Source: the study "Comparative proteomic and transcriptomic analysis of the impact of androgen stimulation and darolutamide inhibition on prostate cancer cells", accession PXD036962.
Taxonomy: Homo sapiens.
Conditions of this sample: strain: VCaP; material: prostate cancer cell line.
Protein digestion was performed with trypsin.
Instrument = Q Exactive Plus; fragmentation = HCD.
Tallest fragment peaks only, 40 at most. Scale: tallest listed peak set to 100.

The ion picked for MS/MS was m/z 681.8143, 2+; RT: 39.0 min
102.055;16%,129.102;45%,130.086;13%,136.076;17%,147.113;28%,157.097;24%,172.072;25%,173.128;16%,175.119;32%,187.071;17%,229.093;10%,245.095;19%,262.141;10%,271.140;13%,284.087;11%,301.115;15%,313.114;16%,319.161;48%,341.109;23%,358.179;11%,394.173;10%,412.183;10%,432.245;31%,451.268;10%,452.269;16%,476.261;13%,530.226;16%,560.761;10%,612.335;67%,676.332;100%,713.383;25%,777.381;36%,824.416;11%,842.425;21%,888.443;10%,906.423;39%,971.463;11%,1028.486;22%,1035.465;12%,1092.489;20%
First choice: VGNGEETPM[Oxidation]IGDK (99%)
Mods: oxidation on M9
Intensity explained: 77%
Bonds covered: 10 of 12
Order not fixed by the main ion series: V1-G2, P8-M9
Labelled peaks: E immonium = 102.06 | a2 = 129.10 | y1-NH3 = 130.09 | y1 = 147.11 | b2 = 157.10 | int. GN = 172.07 | int. GE = 187.07 | int. GNG = 229.09 | int. PM[Oxidation] = 245.10 | y2 = 262.14 | b3 = 271.14 | int. NGE = 301.12 | y3 = 319.16 | int. PM[Oxidation]I = 358.18 | y4 = 432.25 | int. PM[Oxidation]IGD = 530.23 | y6-CH4SO = 612.34 | y6 = 676.33 | y7-CH4SO = 713.38 | y7 = 777.38 | y8-CH4SO = 842.43 | y8 = 906.42 | y9-CH4SO = 971.46 | y10-CH4SO = 1028.49 | y9 = 1035.47 | y10 = 1092.49